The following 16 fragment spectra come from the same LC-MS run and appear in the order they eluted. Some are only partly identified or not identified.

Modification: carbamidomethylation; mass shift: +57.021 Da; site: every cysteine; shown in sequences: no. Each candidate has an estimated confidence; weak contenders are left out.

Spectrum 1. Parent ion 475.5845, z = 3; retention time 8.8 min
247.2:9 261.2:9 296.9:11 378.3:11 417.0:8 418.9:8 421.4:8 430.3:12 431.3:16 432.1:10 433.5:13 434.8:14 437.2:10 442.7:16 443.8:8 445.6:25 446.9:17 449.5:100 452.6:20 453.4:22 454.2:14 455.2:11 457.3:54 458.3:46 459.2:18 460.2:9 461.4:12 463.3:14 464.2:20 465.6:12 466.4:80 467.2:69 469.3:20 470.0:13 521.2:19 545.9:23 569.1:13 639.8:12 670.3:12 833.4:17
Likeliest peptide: LRNHAYEHSLGK
Certainty: 90%
Calculated mass: 1423.7320 Da; Taxon: Mus musculus
Annotation:
247.2 9 ?
261.2 9 b4²⁺
296.9 11 b5²⁺
378.3 11 b6²⁺
417.0 8 y7²⁺
418.9 8 ?
421.4 8 ?
430.3 12 ?
431.3 16 ?
432.1 10 ?
433.5 13 ?
434.8 14 ?
437.2 10 ?
442.7 16 b7²⁺
443.8 8 ?
445.6 25 ?
446.9 17 ?
449.5 100 ?
452.6 20 y8²⁺
453.4 22 ?
454.2 14 ?
455.2 11 ?
457.3 54 ?
458.3 46 ?
459.2 18 ?
460.2 9 ?
461.4 12 ?
463.3 14 ?
464.2 20 ?
465.6 12 ?
466.4 80 ?
467.2 69 ?
469.3 20 ?
470.0 13 ?
521.2 19 b4 or y9²⁺
545.9 23 b9-H2O²⁺
569.1 13 ?
639.8 12 b11²⁺
670.3 12 y6
833.4 17 y7

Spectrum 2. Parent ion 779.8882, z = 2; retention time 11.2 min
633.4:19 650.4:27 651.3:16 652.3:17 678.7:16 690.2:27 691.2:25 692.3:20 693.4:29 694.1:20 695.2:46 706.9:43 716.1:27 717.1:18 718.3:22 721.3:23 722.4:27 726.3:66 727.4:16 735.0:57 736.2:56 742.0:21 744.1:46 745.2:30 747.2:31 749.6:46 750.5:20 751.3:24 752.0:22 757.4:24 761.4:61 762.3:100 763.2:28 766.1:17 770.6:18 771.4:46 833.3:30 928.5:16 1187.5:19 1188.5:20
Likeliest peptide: DSFMSQHPEKPKK
Certainty: 90%
Calculated mass: 1557.7610 Da; Taxon: Mus musculus
Annotation:
633.4 19 ?
650.4 27 ?
651.3 16 ?
652.3 17 ?
678.7 16 ?
690.2 27 ?
691.2 25 ?
692.3 20 ?
693.4 29 ?
694.1 20 ?
695.2 46 ?
706.9 43 b12²⁺
716.1 27 ?
717.1 18 ?
718.3 22 ?
721.3 23 ?
722.4 27 y12²⁺
726.3 66 y6
727.4 16 y6 13C
735.0 57 ?
736.2 56 ?
742.0 21 ?
744.1 46 ?
745.2 30 ?
747.2 31 ?
749.6 46 ?
750.5 20 ?
751.3 24 ?
752.0 22 ?
757.4 24 ?
761.4 61 ?
762.3 100 ?
763.2 28 ?
766.1 17 ?
770.6 18 ?
771.4 46 ?
833.3 30 b7
928.5 16 ?
1187.5 19 b10
1188.5 20 ?

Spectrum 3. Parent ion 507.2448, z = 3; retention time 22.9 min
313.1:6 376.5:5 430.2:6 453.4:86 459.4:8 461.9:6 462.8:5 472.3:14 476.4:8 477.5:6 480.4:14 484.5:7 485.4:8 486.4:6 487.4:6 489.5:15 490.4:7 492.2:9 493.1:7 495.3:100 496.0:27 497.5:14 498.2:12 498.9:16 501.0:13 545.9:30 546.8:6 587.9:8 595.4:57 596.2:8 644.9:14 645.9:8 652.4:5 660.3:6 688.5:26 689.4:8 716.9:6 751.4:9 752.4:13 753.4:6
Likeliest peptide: GSSVVMYSNEKYR
Certainty: 90%
Calculated mass: 1518.7137 Da; Taxon: Mus musculus
Annotation:
313.1 6 b4-H2O
376.5 5 ?
430.2 6 b5
453.4 86 ?
459.4 8 y11³⁺
461.9 6 ?
462.8 5 ?
472.3 14 ?
476.4 8 ?
477.5 6 ?
480.4 14 y7²⁺
484.5 7 ?
485.4 8 ?
486.4 6 ?
487.4 6 ?
489.5 15 ?
490.4 7 ?
492.2 9 ?
493.1 7 ?
495.3 100 ?
496.0 27 ?
497.5 14 ?
498.2 12 ?
498.9 16 ?
501.0 13 ?
545.9 30 y8²⁺
546.8 6 ?
587.9 8 ?
595.4 57 y4 or y9²⁺
596.2 8 ?
644.9 14 y10²⁺
645.9 8 ?
652.4 5 ?
660.3 6 ?
688.5 26 y11²⁺
689.4 8 ?
716.9 6 ?
751.4 9 ?
752.4 13 ?
753.4 6 ?

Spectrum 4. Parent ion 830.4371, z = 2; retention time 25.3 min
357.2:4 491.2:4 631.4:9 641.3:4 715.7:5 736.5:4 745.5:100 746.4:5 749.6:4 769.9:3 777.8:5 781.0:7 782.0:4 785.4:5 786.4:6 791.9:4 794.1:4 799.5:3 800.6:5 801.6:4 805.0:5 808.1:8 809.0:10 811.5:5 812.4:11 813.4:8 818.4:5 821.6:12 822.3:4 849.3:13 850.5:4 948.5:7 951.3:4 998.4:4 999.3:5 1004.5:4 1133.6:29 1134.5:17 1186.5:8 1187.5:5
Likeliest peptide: VAPMKGQVCVVTGASR
Certainty: 90%
Calculated mass: 1658.8596 Da; Taxon: Mus musculus
Annotation:
357.2 4 ?
491.2 4 y5
631.4 9 y12²⁺
641.3 4 ?
715.7 5 ?
736.5 4 ?
745.5 100 y14²⁺
746.4 5 ?
749.6 4 ?
769.9 3 ?
777.8 5 ?
781.0 7 y15²⁺
782.0 4 ?
785.4 5 ?
786.4 6 ?
791.9 4 ?
794.1 4 ?
799.5 3 ?
800.6 5 ?
801.6 4 ?
805.0 5 ?
808.1 8 ?
809.0 10 ?
811.5 5 b8
812.4 11 ?
813.4 8 ?
818.4 5 ?
821.6 12 p-H2O²⁺
822.3 4 ?
849.3 13 y8
850.5 4 y8 13C
948.5 7 y9
951.3 4 ?
998.4 4 ?
999.3 5 ?
1004.5 4 ?
1133.6 29 y11
1134.5 17 y11 13C
1186.5 8 ?
1187.5 5 ?

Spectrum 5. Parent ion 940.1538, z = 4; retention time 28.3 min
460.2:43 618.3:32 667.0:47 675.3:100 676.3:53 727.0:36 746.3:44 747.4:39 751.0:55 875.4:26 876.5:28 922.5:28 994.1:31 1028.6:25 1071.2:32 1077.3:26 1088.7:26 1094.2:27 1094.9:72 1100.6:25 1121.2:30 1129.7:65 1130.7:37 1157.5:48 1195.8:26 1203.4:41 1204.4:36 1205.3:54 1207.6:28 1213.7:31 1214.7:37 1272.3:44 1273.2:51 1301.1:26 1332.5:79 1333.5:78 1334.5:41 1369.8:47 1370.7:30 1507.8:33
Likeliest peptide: KWENEEEEEEPAPTSAEGEGNAEGPDAEAGSASTPR
Certainty: 90%
Calculated mass: 3756.5783 Da; Taxon: Mus musculus
Annotation:
460.2 43 y4
618.3 32 y6
667.0 47 b10²⁺
675.3 100 y7
676.3 53 y7 13C
727.0 36 ?
746.3 44 y8
747.4 39 ?
751.0 55 b12²⁺
875.4 26 y9
876.5 28 ?
922.5 28 ?
994.1 31 ?
1028.6 25 ?
1071.2 32 ?
1077.3 26 b19-H2O²⁺
1088.7 26 ?
1094.2 27 ?
1094.9 72 ?
1100.6 25 ?
1121.2 30 y24-NH3²⁺
1129.7 65 y24²⁺
1130.7 37 ?
1157.5 48 ?
1195.8 26 ?
1203.4 41 b9
1204.4 36 b9 13C
1205.3 54 ?
1207.6 28 b22²⁺
1213.7 31 y26²⁺
1214.7 37 ?
1272.3 44 b23²⁺
1273.2 51 ?
1301.1 26 ?
1332.5 79 b10
1333.5 78 b10 13C
1334.5 41 ?
1369.8 47 ?
1370.7 30 ?
1507.8 33 ?

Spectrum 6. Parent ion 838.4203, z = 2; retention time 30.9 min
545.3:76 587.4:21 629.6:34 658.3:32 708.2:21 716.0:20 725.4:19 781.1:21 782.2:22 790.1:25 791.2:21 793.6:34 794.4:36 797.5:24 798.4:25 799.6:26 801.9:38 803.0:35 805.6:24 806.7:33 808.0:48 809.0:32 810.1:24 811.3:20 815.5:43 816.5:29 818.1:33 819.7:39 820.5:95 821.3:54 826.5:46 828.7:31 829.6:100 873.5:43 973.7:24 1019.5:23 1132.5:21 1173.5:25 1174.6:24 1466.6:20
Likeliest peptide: EMLEGQDSKLPSSVR
Certainty: 90%
Calculated mass: 1674.8247 Da; Taxon: Mus musculus
Annotation:
545.3 76 y5
587.4 21 y11²⁺
629.6 34 ?
658.3 32 y6
708.2 21 y13²⁺
716.0 20 ?
725.4 19 ?
781.1 21 ?
782.2 22 ?
790.1 25 ?
791.2 21 ?
793.6 34 ?
794.4 36 ?
797.5 24 ?
798.4 25 ?
799.6 26 ?
801.9 38 ?
803.0 35 ?
805.6 24 ?
806.7 33 ?
808.0 48 ?
809.0 32 ?
810.1 24 ?
811.3 20 ?
815.5 43 ?
816.5 29 ?
818.1 33 ?
819.7 39 ?
820.5 95 ?
821.3 54 ?
826.5 46 ?
828.7 31 ?
829.6 100 p-H2O²⁺
873.5 43 y8
973.7 24 ?
1019.5 23 ?
1132.5 21 ?
1173.5 25 y11
1174.6 24 ?
1466.6 20 ?

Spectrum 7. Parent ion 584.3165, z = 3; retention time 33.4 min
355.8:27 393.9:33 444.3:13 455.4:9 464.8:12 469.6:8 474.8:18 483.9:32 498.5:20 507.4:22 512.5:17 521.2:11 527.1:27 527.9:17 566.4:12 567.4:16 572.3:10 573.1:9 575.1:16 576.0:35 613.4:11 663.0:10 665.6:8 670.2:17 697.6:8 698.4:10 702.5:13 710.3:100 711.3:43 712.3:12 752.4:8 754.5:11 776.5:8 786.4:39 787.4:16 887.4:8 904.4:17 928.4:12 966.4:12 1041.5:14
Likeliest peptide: GGKVLQEDTLPDLHTK
Certainty: 99%
Calculated mass: 1749.9261 Da; Taxon: Mus musculus
Annotation:
355.8 27 y6²⁺
393.9 33 ?
444.3 13 ?
455.4 9 b5
464.8 12 b9²⁺
469.6 8 ?
474.8 18 ?
483.9 32 ?
498.5 20 ?
507.4 22 ?
512.5 17 ?
521.2 11 b10²⁺
527.1 27 ?
527.9 17 ?
566.4 12 ?
567.4 16 ?
572.3 10 ?
573.1 9 ?
575.1 16 ?
576.0 35 ?
613.4 11 y5
663.0 10 ?
665.6 8 ?
670.2 17 ?
697.6 8 ?
698.4 10 ?
702.5 13 ?
710.3 100 y6
711.3 43 y6 13C
712.3 12 ?
752.4 8 b14²⁺
754.5 11 ?
776.5 8 ?
786.4 39 ?
787.4 16 ?
887.4 8 ?
904.4 17 ?
928.4 12 b9
966.4 12 ?
1041.5 14 b10

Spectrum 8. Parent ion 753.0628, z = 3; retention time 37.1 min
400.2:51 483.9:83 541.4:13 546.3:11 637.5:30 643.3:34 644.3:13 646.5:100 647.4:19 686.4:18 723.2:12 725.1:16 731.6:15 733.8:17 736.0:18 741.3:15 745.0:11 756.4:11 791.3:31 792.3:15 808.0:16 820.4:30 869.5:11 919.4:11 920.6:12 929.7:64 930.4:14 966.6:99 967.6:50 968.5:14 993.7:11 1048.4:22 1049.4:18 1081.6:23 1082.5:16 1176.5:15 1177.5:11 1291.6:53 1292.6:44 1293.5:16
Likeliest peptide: APFFRGDQEKDPLLQDKPR
Certainty: 99%
Calculated mass: 2256.1651 Da; Taxon: Mus musculus
Annotation:
400.2 51 y3
483.9 83 ?
541.4 13 y9²⁺
546.3 11 ?
637.5 30 b11-H2O²⁺
643.3 34 y5
644.3 13 y5 13C
646.5 100 b11²⁺
647.4 19 ?
686.4 18 ?
723.2 12 ?
725.1 16 y12-H2O²⁺
731.6 15 ?
733.8 17 y12²⁺
736.0 18 ?
741.3 15 ?
745.0 11 ?
756.4 11 y6
791.3 31 b7
792.3 15 b7 13C
808.0 16 b14²⁺
820.4 30 y14²⁺
869.5 11 y7
919.4 11 b8
920.6 12 b16-H2O²⁺
929.7 64 b16²⁺
930.4 14 ?
966.6 99 y8
967.6 50 y8 13C
968.5 14 ?
993.7 11 b17²⁺
1048.4 22 b9
1049.4 18 b9 13C
1081.6 23 y9
1082.5 16 y9 13C
1176.5 15 b10
1177.5 11 b10 13C
1291.6 53 b11
1292.6 44 b11 13C
1293.5 16 ?

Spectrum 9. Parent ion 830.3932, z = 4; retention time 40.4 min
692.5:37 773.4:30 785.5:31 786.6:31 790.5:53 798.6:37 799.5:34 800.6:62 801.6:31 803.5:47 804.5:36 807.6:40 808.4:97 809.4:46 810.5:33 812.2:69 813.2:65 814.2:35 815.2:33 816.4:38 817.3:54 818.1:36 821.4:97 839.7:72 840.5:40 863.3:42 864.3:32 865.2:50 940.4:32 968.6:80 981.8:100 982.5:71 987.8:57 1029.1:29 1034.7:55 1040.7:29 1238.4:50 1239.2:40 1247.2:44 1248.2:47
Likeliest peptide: TVGTPIASVPGSTNTGTVPGSEKDSDPMETEEK
Certainty: 60%
Annotation:
692.5 37 ?
773.4 30 ?
785.5 31 ?
786.6 31 ?
790.5 53 ?
798.6 37 ?
799.5 34 ?
800.6 62 ?
801.6 31 ?
803.5 47 ?
804.5 36 ?
807.6 40 ?
808.4 97 ?
809.4 46 ?
810.5 33 ?
812.2 69 ?
813.2 65 ?
814.2 35 ?
815.2 33 ?
816.4 38 ?
817.3 54 ?
818.1 36 ?
821.4 97 ?
839.7 72 ?
840.5 40 ?
863.3 42 y7
864.3 32 ?
865.2 50 ?
940.4 32 ?
968.6 80 y18²⁺
981.8 100 ?
982.5 71 ?
987.8 57 ?
1029.1 29 ?
1034.7 55 ?
1040.7 29 ?
1238.4 50 ?
1239.2 40 ?
1247.2 44 y24²⁺
1248.2 47 ?

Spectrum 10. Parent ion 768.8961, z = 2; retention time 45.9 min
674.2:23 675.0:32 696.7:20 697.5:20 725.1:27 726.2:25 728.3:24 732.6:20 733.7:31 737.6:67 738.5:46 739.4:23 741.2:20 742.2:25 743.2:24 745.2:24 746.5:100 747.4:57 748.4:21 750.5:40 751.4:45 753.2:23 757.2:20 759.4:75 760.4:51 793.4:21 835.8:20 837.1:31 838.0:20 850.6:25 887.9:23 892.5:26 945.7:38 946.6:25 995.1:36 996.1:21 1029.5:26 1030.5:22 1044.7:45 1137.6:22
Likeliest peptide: GKDVNMVEFAVATR
Certainty: 60%
Annotation:
674.2 23 ?
675.0 32 ?
696.7 20 ?
697.5 20 ?
725.1 27 ?
726.2 25 ?
728.3 24 ?
732.6 20 ?
733.7 31 ?
737.6 67 ?
738.5 46 ?
739.4 23 ?
741.2 20 ?
742.2 25 ?
743.2 24 ?
745.2 24 ?
746.5 100 ?
747.4 57 ?
748.4 21 ?
750.5 40 ?
751.4 45 ?
753.2 23 ?
757.2 20 ?
759.4 75 ?
760.4 51 ?
793.4 21 y7
835.8 20 ?
837.1 31 ?
838.0 20 ?
850.6 25 ?
887.9 23 ?
892.5 26 y8
945.7 38 ?
946.6 25 ?
995.1 36 ?
996.1 21 ?
1029.5 26 ?
1030.5 22 ?
1044.7 45 ?
1137.6 22 y10

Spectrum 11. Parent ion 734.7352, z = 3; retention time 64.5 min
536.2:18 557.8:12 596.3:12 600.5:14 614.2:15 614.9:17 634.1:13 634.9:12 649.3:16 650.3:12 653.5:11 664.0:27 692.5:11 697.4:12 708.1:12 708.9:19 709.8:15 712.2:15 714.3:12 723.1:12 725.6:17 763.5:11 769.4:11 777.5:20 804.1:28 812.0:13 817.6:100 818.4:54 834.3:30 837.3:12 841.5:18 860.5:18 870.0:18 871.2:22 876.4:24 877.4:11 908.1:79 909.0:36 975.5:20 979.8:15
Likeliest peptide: IMTHLGPHLNIVNLLGACTK
Certainty: 90%
Calculated mass: 2201.1813 Da; Taxon: Mus musculus
Annotation:
536.2 18 y5
557.8 12 b10²⁺
596.3 12 b5
600.5 14 ?
614.2 15 ?
614.9 17 ?
634.1 13 ?
634.9 12 ?
649.3 16 y6
650.3 12 ?
653.5 11 b6 or y18³⁺
664.0 27 b12²⁺
692.5 11 ?
697.4 12 ?
708.1 12 ?
708.9 19 ?
709.8 15 ?
712.2 15 ?
714.3 12 ?
723.1 12 ?
725.6 17 ?
763.5 11 ?
769.4 11 ?
777.5 20 b14²⁺
804.1 28 y15²⁺
812.0 13 ?
817.6 100 ?
818.4 54 ?
834.3 30 b15²⁺
837.3 12 ?
841.5 18 ?
860.5 18 y16²⁺
870.0 18 ?
871.2 22 ?
876.4 24 y8
877.4 11 y8 13C
908.1 79 ?
909.0 36 ?
975.5 20 y9
979.8 15 y18²⁺

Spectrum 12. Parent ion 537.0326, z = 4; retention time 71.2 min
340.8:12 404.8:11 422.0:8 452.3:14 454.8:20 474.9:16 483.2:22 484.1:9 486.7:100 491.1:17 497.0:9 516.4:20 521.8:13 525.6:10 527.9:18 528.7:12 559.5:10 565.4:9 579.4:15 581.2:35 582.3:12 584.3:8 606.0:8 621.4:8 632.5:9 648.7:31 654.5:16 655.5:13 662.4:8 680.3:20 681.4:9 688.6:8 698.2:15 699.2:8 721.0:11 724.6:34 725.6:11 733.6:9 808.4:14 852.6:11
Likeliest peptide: LAPITSDPTEAAAVGAVEASFK
Certainty: 90%
Calculated mass: 2144.1001 Da; Taxon: Mus musculus
Annotation:
340.8 12 ?
404.8 11 y8²⁺
422.0 8 ?
452.3 14 y4
454.8 20 ?
474.9 16 ?
483.2 22 ?
484.1 9 ?
486.7 100 ?
491.1 17 ?
497.0 9 ?
516.4 20 ?
521.8 13 ?
525.6 10 y11²⁺
527.9 18 ?
528.7 12 ?
559.5 10 ?
565.4 9 ?
579.4 15 ?
581.2 35 y5
582.3 12 y5 13C
584.3 8 b12²⁺
606.0 8 ?
621.4 8 ?
632.5 9 ?
648.7 31 ?
654.5 16 ?
655.5 13 ?
662.4 8 y6-H2O
680.3 20 y6
681.4 9 y6 13C
688.6 8 ?
698.2 15 ?
699.2 8 ?
721.0 11 ?
724.6 34 y15²⁺
725.6 11 ?
733.6 9 b16²⁺
808.4 14 y8
852.6 11 ?

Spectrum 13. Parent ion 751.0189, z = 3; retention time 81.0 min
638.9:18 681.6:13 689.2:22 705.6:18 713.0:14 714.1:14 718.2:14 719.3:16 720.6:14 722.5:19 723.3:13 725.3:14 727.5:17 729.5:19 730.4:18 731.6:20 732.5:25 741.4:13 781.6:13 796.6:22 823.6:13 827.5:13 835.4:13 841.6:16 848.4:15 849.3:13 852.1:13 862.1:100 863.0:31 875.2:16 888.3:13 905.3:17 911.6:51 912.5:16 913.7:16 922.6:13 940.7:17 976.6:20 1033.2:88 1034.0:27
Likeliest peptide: SVNEVMEWMNNVMNAQAKR
Certainty: 90%
Calculated mass: 2250.0344 Da; Taxon: Mus musculus
Annotation:
638.9 18 y11²⁺
681.6 13 ?
689.2 22 ?
705.6 18 ?
713.0 14 ?
714.1 14 ?
718.2 14 ?
719.3 16 ?
720.6 14 ?
722.5 19 ?
723.3 13 ?
725.3 14 ?
727.5 17 ?
729.5 19 ?
730.4 18 ?
731.6 20 ?
732.5 25 ?
741.4 13 ?
781.6 13 ?
796.6 22 y13²⁺
823.6 13 ?
827.5 13 ?
835.4 13 ?
841.6 16 ?
848.4 15 ?
849.3 13 ?
852.1 13 ?
862.1 100 y14²⁺
863.0 31 ?
875.2 16 ?
888.3 13 ?
905.3 17 ?
911.6 51 y15²⁺
912.5 16 ?
913.7 16 ?
922.6 13 ?
940.7 17 ?
976.6 20 ?
1033.2 88 y17²⁺
1034.0 27 ?

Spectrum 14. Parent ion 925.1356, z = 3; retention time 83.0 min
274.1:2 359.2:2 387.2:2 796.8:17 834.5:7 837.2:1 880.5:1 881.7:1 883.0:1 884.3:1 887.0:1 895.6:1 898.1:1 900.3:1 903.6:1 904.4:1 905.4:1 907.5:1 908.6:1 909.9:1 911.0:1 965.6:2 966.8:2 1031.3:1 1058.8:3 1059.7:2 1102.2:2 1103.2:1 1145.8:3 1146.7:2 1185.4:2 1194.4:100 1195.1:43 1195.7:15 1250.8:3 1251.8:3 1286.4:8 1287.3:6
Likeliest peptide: AMALPSSGEGLAFFTFPNIDSPTKFK
Certainty: 90%
Calculated mass: 2772.3833 Da; Taxon: Mus musculus
Annotation:
274.1 2 ?
359.2 2 ?
387.2 2 b4
796.8 17 y22³⁺
834.5 7 y23³⁺
837.2 1 ?
880.5 1 ?
881.7 1 ?
883.0 1 ?
884.3 1 ?
887.0 1 ?
895.6 1 ?
898.1 1 ?
900.3 1 ?
903.6 1 ?
904.4 1 ?
905.4 1 ?
907.5 1 ?
908.6 1 ?
909.9 1 ?
911.0 1 ?
965.6 2 ?
966.8 2 ?
1031.3 1 ?
1058.8 3 y19²⁺
1059.7 2 ?
1102.2 2 y20²⁺
1103.2 1 ?
1145.8 3 y21²⁺
1146.7 2 ?
1185.4 2 ?
1194.4 100 y22²⁺
1195.1 43 ?
1195.7 15 ?
1250.8 3 y23²⁺
1251.8 3 ?
1286.4 8 y24²⁺
1287.3 6 ?

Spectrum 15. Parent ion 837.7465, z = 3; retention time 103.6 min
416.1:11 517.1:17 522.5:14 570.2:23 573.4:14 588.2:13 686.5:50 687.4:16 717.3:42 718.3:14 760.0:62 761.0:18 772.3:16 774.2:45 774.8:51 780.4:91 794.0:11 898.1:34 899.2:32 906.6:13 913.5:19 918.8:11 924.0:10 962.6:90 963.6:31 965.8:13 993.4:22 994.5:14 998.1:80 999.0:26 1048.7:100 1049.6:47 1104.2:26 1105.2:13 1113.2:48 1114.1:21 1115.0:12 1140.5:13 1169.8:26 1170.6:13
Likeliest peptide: [Acetyl]-MLETAELYFNVDHGYLEGLVR
Certainty: 99%
Calculated mass: 2510.2152 Da; Taxon: Mus musculus
Annotation:
416.1 11 b3
517.1 17 b4
522.5 14 y9²⁺
570.2 23 b5-H2O
573.4 14 y5
588.2 13 b5
686.5 50 y6 or y12²⁺
687.4 16 ?
717.3 42 b6
718.3 14 b6 13C
760.0 62 y13²⁺
761.0 18 ?
772.3 16 ?
774.2 45 ?
774.8 51 ?
780.4 91 y20³⁺
794.0 11 ?
898.1 34 y15²⁺
899.2 32 ?
906.6 13 y8
913.5 19 b15²⁺
918.8 11 ?
924.0 10 ?
962.6 90 y16²⁺
963.6 31 ?
965.8 13 ?
993.4 22 b8
994.5 14 b8 13C
998.1 80 y17²⁺
999.0 26 ?
1048.7 100 y18²⁺
1049.6 47 ?
1104.2 26 y19-H2O²⁺
1105.2 13 ?
1113.2 48 y19²⁺
1114.1 21 ?
1115.0 12 ?
1140.5 13 b9
1169.8 26 y20²⁺
1170.6 13 ?

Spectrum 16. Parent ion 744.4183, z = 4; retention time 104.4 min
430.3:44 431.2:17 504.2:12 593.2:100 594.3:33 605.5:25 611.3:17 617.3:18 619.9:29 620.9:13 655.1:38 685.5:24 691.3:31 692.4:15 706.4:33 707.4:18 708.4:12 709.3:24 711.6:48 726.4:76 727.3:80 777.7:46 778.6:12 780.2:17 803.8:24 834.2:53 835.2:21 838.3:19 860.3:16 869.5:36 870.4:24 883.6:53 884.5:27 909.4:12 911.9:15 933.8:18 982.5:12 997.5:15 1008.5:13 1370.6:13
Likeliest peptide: MLDFAIFAVTFLLALVGAVLYLYPASR
Certainty: 99%
Calculated mass: 2973.6442 Da; Taxon: Mus musculus
Annotation:
430.3 44 y4
431.2 17 y4 13C
504.2 12 ?
593.2 100 y5
594.3 33 y5 13C
605.5 25 y11²⁺
611.3 17 ?
617.3 18 ?
619.9 29 ?
620.9 13 ?
655.1 38 y12²⁺
685.5 24 b12²⁺
691.3 31 b6
692.4 15 b6 13C
706.4 33 y6
707.4 18 y6 13C
708.4 12 ?
709.3 24 ?
711.6 48 y13²⁺
726.4 76 ?
727.3 80 ?
777.7 46 b14²⁺
778.6 12 ?
780.2 17 ?
803.8 24 y15²⁺
834.2 53 b15²⁺
835.2 21 ?
838.3 19 b7
860.3 16 y16²⁺
869.5 36 y7
870.4 24 y7 13C
883.6 53 b16²⁺
884.5 27 ?
909.4 12 b8
911.9 15 b17²⁺
933.8 18 y17²⁺
982.5 12 y8
997.5 15 b19²⁺
1008.5 13 b9
1370.6 13 ?

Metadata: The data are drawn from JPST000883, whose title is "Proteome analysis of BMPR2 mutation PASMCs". The biological source of the sample is Mus musculus. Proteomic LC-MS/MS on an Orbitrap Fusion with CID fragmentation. Conditions of this sample: material: pulmonary artery smooth muscle cells; genotype: BMPR2 mutant, PERK conditional knockout; treatment: hypoxia. Protein digestion was performed with trypsin. Instrument for these spectra: Orbitrap Fusion ETD. Fragment masses are of low resolution, good to about 0.5 m/z.